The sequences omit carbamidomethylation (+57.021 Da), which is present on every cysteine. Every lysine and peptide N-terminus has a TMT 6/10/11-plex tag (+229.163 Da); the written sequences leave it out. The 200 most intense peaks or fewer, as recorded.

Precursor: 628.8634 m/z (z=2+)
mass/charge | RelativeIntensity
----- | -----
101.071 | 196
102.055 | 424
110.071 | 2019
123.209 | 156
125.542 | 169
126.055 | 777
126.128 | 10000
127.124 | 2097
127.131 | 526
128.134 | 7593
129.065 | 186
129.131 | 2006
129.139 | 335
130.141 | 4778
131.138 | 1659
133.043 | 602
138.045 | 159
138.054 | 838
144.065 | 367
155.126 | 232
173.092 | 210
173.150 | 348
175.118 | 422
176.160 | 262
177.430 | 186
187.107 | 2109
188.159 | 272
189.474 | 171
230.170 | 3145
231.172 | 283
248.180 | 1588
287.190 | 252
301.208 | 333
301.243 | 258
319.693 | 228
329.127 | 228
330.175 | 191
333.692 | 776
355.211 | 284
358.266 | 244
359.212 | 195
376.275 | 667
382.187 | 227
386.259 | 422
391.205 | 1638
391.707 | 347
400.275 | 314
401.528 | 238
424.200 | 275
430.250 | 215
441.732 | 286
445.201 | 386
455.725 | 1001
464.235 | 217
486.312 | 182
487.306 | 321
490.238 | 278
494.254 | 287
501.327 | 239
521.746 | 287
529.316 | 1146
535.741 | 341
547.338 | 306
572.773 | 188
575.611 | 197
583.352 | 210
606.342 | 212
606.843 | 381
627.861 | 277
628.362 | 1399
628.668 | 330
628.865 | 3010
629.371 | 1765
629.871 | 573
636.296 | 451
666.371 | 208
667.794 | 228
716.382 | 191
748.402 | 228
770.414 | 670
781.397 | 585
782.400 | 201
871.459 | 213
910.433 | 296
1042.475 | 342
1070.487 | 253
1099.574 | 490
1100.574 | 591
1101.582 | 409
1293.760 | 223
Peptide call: none found
Precursor neutral mass: 1255.712 Da

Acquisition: Sample species: Equus caballus. The sample: material: saliva; mixed conditions: acute abdominal disease and healthy horses with pooled internal standard. Digestion of the proteins employed trypsin. The instrument in this experiment was Q Exactive Plus.